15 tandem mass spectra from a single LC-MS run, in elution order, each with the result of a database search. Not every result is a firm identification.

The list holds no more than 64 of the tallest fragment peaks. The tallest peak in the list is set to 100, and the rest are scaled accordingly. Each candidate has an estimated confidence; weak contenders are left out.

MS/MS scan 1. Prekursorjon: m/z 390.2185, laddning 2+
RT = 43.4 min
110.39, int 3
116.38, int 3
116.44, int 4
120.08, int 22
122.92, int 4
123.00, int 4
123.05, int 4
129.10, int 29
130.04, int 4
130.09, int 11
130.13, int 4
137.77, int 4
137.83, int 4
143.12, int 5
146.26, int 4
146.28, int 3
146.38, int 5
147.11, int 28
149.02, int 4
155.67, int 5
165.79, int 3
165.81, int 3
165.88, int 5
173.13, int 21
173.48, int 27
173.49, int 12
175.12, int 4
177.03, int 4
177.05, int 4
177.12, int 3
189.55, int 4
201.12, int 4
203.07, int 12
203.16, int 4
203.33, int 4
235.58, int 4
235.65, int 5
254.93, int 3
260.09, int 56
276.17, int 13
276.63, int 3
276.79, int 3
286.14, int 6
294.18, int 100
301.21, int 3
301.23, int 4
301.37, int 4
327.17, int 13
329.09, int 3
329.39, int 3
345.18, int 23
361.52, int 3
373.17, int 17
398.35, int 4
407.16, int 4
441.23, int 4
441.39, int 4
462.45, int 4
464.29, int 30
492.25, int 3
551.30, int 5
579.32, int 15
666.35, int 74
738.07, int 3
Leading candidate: ISDGIFK, 0.99
Peak annotations: 120.08 = imm(F), 129.10 = y1-H2O, 130.09 = y1-NH3, 147.11 = y1, 173.13 = a2, 201.12 = b2, 203.07 = int. SD, 260.09 = int. SDG, 276.17 = y2-H2O, 286.14 = int. DGI, 294.18 = y2, 345.18 = a4, 373.17 = b4, 464.29 = y4, 579.32 = y5, 666.35 = y6

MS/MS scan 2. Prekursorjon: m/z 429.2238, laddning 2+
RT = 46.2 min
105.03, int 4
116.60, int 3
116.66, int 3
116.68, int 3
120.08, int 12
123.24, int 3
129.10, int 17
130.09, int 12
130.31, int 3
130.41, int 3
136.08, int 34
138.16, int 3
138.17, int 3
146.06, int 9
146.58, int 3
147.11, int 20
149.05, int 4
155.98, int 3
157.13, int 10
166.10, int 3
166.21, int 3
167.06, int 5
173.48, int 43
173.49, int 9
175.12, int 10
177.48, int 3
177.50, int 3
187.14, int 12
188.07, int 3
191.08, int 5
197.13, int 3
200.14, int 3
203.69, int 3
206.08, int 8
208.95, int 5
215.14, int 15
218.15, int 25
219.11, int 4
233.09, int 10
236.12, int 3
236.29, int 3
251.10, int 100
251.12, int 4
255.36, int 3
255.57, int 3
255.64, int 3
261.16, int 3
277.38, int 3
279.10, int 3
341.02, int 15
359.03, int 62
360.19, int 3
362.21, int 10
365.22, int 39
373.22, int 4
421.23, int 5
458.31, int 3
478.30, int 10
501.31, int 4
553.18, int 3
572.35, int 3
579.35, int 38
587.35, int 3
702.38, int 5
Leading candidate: DYTLFAK, 0.99
Peak annotations: 120.08 = imm(F), 129.10 = y1-H2O, 130.09 = y1-NH3, 136.08 = imm(Y), 147.11 = y1, 187.14 = int. TL-CO, 197.13 = int. TL-H2O, 200.14 = y2-H2O, 215.14 = int. TL, 218.15 = y2, 219.11 = int. FA, 251.10 = a2, 261.16 = int. LF, 279.10 = b2, 362.21 = int. TLF, 365.22 = y3, 478.30 = y4, 579.35 = y5

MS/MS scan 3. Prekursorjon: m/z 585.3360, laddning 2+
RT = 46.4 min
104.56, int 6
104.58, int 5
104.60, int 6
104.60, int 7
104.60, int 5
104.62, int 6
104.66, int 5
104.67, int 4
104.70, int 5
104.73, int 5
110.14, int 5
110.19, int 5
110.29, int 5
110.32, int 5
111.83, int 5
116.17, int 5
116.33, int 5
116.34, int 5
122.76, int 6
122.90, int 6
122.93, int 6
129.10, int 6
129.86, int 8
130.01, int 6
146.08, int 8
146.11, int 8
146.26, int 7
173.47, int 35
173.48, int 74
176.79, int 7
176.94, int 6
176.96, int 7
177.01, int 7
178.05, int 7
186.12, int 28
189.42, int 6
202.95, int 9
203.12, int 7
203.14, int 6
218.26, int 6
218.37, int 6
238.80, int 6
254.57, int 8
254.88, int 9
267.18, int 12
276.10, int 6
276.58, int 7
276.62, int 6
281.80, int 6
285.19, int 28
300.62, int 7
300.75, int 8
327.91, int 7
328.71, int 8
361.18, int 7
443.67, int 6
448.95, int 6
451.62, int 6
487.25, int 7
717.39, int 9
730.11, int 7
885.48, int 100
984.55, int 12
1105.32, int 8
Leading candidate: GKVPASIVENR, 0.90
Peak annotations: 186.12 = b2, 267.18 = b3-H2O, 285.19 = b3, 717.39 = y6, 885.48 = y8, 984.55 = y9

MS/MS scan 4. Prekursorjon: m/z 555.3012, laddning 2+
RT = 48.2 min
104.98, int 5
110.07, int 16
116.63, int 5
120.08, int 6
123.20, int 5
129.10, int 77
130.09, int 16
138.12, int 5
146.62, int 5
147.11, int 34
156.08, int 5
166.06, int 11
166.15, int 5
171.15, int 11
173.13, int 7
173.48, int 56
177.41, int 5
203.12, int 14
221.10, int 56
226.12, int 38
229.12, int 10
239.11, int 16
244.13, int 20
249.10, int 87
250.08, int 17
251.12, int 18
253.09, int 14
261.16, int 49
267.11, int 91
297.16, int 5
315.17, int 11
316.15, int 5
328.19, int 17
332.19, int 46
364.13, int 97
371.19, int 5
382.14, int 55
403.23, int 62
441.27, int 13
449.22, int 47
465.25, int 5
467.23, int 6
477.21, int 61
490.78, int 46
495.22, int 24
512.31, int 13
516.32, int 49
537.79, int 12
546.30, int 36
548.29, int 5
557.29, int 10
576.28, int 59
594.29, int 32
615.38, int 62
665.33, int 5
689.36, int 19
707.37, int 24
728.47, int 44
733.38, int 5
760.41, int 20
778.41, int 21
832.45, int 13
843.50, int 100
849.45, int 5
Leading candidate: EHDIVLAANK, 0.99
Peak annotations: 110.07 = imm(H), 129.10 = y1-H2O, 130.09 = y1-NH3, 147.11 = y1, 229.12 = int. DI, 239.11 = a2, 244.13 = y2-NH3, 249.10 = b2-H2O, 253.09 = int. HD, 261.16 = y2, 267.11 = b2, 315.17 = y3-NH3, 328.19 = int. DIV, 332.19 = y3, 364.13 = b3-H2O, 382.14 = b3, 403.23 = y4, 441.27 = int. DIVL, 465.25 = int. HDIV, 467.23 = a4, 477.21 = b4-H2O, 490.78 = y9(2+), 495.22 = b4, 516.32 = y5, 546.30 = p-H2O(2+), 576.28 = b5-H2O, 594.29 = b5, 615.38 = y6, 689.36 = b6-H2O, 707.37 = b6, 728.47 = y7, 760.41 = b7-H2O, 778.41 = b7, 843.50 = y8, 849.45 = b8

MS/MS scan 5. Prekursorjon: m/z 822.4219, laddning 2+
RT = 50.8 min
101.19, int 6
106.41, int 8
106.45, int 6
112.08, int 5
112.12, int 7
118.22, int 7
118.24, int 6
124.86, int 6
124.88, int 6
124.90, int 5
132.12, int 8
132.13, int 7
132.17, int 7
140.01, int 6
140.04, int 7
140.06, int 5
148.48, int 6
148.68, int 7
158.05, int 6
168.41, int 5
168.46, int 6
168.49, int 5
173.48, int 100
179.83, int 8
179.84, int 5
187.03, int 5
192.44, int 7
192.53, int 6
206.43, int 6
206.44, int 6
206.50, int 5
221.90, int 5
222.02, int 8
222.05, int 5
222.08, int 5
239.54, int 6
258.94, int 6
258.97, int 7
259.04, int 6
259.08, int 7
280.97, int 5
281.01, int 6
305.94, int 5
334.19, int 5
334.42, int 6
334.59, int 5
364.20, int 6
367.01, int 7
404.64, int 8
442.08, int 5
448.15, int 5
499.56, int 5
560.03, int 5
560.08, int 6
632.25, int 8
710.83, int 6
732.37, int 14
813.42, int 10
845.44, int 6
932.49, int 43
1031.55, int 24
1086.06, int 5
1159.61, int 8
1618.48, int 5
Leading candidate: QDGALQVSIGQGSVER, 0.90
Peak annotations: 732.37 = y7, 813.42 = p-H2O(2+), 845.44 = y8, 932.49 = y9, 1031.55 = y10, 1159.61 = y11

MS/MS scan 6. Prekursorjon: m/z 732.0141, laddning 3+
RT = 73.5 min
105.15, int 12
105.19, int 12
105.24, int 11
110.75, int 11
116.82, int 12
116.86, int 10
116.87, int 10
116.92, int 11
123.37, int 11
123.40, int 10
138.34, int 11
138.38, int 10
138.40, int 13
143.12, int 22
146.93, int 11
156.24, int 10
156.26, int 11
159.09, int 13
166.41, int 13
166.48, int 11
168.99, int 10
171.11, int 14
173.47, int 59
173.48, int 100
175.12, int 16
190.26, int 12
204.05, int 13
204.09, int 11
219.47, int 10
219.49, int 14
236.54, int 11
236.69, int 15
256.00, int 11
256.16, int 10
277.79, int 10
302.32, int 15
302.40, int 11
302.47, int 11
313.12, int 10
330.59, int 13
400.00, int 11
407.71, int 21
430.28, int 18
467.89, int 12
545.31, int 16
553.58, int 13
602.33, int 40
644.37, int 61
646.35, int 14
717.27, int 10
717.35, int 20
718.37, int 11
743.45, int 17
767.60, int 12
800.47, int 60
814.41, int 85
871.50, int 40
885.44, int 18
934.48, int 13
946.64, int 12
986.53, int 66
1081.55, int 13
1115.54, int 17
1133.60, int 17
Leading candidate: GILEDEGHEVTEAPDGEAGLR, 0.90
Peak annotations: 143.12 = a2, 171.11 = b2, 175.12 = y1, 407.71 = y8(2+), 545.31 = y5, 602.33 = y6, 717.35 = y7, 814.41 = y8, 885.44 = y9, 1115.54 = y11

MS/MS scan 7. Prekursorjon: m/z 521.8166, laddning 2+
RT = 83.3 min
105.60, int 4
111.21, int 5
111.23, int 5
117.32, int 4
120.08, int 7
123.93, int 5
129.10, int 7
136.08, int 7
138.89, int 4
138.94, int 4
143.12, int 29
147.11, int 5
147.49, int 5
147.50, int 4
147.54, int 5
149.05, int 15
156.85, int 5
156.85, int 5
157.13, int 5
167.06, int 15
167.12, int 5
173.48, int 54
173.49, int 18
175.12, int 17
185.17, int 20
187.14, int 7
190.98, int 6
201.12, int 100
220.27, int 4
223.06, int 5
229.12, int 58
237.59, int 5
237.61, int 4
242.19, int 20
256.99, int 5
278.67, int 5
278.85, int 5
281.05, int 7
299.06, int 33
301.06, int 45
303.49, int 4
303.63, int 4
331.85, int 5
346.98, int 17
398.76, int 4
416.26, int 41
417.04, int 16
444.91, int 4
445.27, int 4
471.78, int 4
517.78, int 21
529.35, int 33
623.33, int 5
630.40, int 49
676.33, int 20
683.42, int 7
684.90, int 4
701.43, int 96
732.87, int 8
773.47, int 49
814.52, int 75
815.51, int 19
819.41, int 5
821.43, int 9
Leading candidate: DIIATLGALR, 0.99
Peak annotations: 175.12 = y1, 201.12 = a2, 229.12 = b2, 398.76 = y8-H2O(2+), 416.26 = y4, 529.35 = y5, 630.40 = y6, 683.42 = y7-H2O, 701.43 = y7, 814.52 = y8

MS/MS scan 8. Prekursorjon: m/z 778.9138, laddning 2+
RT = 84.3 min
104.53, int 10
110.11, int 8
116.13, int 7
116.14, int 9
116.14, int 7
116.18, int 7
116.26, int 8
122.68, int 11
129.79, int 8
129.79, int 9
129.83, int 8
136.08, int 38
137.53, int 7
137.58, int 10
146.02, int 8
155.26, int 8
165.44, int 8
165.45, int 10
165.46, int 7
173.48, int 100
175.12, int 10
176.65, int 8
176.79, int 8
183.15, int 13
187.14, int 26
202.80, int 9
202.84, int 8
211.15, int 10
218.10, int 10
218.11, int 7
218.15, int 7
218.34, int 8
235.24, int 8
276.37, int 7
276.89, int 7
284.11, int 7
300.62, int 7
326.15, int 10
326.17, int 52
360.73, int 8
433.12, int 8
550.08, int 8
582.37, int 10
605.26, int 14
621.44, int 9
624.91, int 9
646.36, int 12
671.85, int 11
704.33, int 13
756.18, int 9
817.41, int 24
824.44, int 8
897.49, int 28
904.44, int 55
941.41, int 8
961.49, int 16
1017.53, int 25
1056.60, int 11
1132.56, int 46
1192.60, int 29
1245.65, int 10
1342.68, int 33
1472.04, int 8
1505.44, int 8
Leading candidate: TLPLDLSLVDAEDR, 0.99
Peak annotations: 175.12 = y1, 187.14 = a2, 326.17 = int. PLD, 605.26 = y5, 671.85 = y12(2+), 704.33 = y6, 817.41 = y7, 904.44 = y8, 1017.53 = y9, 1132.56 = y10, 1245.65 = y11, 1342.68 = y12

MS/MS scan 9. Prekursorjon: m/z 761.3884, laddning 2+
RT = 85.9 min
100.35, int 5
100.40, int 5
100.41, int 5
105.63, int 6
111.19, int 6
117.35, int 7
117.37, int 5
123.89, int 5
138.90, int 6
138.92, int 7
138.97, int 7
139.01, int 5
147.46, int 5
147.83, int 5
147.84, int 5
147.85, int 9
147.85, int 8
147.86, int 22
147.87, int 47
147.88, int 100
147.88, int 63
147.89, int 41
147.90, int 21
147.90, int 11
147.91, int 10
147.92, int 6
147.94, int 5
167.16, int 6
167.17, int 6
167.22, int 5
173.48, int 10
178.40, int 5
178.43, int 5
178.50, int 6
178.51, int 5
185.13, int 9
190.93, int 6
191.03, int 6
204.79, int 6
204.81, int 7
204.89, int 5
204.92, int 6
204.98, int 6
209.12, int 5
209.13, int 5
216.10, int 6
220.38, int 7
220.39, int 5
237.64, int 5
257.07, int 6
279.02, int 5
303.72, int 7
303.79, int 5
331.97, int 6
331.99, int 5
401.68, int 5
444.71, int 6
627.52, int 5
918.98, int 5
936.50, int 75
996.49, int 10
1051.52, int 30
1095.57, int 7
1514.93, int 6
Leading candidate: AATNLDPFFLDAAR, 0.60; else something unlisted, 0.40
Peak annotations: 936.50 = y8, 1051.52 = y9

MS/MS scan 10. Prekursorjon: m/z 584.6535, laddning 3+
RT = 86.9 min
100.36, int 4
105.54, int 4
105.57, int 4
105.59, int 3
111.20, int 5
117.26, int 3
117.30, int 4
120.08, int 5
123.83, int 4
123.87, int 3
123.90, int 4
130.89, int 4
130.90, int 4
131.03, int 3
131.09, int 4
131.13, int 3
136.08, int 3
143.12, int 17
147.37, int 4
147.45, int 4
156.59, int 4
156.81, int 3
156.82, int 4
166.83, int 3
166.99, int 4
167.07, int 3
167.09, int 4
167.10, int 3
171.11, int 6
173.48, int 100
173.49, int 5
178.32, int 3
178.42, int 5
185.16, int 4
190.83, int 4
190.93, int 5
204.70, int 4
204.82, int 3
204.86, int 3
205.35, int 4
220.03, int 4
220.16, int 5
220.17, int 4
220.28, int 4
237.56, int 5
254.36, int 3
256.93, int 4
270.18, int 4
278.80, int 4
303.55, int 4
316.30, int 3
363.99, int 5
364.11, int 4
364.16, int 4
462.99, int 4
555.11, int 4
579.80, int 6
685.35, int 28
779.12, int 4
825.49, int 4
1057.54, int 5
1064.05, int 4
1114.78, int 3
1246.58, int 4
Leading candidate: VAVIPNTHDTTLFAPR, 0.90
Peak annotations: 120.08 = imm(F), 143.12 = a2, 171.11 = b2, 270.18 = b3, 579.80 = y10(2+), 685.35 = y12(2+), 1057.54 = y9

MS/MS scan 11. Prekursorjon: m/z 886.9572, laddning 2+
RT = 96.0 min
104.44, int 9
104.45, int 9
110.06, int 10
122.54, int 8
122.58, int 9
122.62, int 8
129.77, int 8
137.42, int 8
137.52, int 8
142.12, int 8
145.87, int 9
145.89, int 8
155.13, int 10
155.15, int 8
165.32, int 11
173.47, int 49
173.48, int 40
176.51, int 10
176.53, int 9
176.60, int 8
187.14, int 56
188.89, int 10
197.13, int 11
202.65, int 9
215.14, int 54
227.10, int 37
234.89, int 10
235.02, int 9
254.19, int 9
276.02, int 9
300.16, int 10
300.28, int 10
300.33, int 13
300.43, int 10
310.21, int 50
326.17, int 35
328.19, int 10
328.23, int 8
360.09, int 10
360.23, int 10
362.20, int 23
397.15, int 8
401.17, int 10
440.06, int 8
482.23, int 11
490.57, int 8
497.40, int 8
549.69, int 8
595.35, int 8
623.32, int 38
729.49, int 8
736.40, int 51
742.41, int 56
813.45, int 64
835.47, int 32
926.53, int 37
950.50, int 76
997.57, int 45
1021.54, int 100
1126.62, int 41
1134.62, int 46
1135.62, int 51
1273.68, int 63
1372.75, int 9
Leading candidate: SSPEVFEALAPVLEER, 0.90
Peak annotations: 310.21 = int. PVL, 326.17 = int. PEV, 401.17 = b4, 482.23 = b5-H2O, 742.41 = y6, 813.45 = y7, 926.53 = y8, 997.57 = y9, 1126.62 = y10, 1273.68 = y11, 1372.75 = y12

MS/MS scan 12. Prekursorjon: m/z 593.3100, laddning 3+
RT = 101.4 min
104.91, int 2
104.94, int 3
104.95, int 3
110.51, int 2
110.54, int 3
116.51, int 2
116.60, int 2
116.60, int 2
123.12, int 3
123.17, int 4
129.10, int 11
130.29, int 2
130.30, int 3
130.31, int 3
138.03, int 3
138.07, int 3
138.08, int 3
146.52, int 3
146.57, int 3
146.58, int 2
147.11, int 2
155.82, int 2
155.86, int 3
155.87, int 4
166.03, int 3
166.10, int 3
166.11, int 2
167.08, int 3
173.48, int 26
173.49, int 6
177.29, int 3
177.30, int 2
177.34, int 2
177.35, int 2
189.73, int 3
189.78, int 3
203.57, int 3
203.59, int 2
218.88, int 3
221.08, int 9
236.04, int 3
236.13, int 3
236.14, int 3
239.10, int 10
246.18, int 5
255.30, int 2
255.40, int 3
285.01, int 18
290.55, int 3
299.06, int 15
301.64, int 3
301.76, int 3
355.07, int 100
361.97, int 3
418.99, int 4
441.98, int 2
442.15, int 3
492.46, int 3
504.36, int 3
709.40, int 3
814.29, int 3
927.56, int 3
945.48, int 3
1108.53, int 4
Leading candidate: QMALLIYTATHSSDVK, 0.90
Peak annotations: 129.10 = y1-H2O, 147.11 = y1, 246.18 = y2, 945.48 = y9, 1108.53 = y10

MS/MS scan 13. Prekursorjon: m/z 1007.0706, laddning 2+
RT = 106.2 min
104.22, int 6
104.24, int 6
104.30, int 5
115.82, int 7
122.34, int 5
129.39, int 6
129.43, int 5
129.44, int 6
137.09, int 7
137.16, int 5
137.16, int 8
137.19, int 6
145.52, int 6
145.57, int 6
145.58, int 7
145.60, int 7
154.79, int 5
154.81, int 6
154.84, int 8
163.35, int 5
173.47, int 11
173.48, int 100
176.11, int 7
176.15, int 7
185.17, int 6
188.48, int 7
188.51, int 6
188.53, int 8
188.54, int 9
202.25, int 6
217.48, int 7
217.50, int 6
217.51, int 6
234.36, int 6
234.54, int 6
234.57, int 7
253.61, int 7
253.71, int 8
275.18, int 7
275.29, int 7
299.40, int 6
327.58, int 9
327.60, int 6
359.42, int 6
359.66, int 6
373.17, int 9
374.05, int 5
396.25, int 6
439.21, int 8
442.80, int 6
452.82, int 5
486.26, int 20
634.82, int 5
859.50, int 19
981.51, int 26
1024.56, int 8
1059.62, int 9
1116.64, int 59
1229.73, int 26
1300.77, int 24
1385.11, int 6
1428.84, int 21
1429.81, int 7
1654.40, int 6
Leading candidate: IVSDAVQAIGTVSQLSGVLR, 0.90
Peak annotations: 185.17 = a2, 373.17 = int. VSDA, 486.26 = b5, 859.50 = y8, 1059.62 = y10, 1116.64 = y11, 1229.73 = y12, 1300.77 = y13, 1428.84 = y14

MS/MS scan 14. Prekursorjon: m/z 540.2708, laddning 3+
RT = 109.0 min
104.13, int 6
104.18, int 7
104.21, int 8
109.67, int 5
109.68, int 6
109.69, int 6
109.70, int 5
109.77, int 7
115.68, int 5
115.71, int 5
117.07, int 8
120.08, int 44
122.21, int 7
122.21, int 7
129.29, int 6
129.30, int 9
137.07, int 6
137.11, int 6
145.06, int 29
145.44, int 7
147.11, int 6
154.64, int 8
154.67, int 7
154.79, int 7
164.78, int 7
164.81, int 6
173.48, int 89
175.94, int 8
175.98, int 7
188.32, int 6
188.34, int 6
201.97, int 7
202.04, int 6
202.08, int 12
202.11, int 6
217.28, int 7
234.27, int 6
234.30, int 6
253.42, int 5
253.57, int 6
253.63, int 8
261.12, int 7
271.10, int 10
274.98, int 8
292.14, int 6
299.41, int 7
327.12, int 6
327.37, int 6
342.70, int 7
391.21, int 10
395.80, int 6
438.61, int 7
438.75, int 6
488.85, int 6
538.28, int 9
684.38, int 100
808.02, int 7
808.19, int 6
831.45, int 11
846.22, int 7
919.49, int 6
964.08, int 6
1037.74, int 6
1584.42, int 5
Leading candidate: SGGSIGNNTFPGHVFK, 0.90
Peak annotations: 117.07 = a2, 120.08 = imm(F), 145.06 = b2, 147.11 = y1, 202.08 = b3, 271.10 = b4-H2O, 292.14 = int. PGH, 342.70 = y6(2+), 391.21 = int. PGHV, 538.28 = int. PGHVF, 684.38 = y6, 831.45 = y7

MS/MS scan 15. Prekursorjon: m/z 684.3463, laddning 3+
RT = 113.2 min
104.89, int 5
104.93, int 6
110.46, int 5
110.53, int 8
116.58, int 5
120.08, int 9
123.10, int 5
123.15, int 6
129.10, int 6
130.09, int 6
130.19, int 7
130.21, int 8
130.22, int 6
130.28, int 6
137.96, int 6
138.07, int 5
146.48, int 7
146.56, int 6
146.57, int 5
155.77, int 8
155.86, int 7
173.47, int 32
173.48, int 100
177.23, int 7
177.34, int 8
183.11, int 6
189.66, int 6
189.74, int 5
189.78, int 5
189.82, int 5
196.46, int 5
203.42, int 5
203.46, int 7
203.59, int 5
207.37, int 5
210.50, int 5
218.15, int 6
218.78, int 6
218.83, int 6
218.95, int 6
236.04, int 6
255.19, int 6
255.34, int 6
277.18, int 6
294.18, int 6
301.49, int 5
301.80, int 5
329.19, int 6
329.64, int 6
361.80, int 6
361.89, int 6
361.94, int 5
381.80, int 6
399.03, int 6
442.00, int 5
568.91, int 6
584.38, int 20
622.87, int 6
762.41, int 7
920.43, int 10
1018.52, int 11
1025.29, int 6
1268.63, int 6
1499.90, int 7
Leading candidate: FKENC[Carbamidomethyl]AVALGFDDPVAVAK, 0.60; else something unlisted, 0.40
Peak annotations: 120.08 = imm(F), 129.10 = y1-H2O, 130.09 = y1-NH3, 218.15 = y2, 584.38 = y6, 920.43 = b8, 1018.52 = y10

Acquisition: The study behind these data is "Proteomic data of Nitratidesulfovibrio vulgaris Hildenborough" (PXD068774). The sample was obtained from Nitratidesulfovibrio vulgaris str. Hildenborough. The study examines how the sulfonamide antibiotic sulfamethoxazole (SMX) affects the physiology and proteome of the sulfate-reducing bacterium Nitratidesulfovibrio vulgaris Hildenborough, which transforms SMX anaerobically. Triplicate cultures grown on hydrogen plus acetate with sulfate, with or without 100 µM SMX, and SMX cultures grown with lactate and sulfate were harvested in stationary phase for label-free shotgun proteomics. Sample conditions: strain: Hildenborough DSM 644; material: whole cell pellet; treatment: no sulfamethoxazole; dose: 0 µM; medium: hydrogen, acetate, sulfate; time: day 31, late stationary phase; extract: tryptic digest of crude extract. Protein cleavage by trypsin. Spectra were acquired by HCD fragmentation; the instrument was Orbitrap Fusion.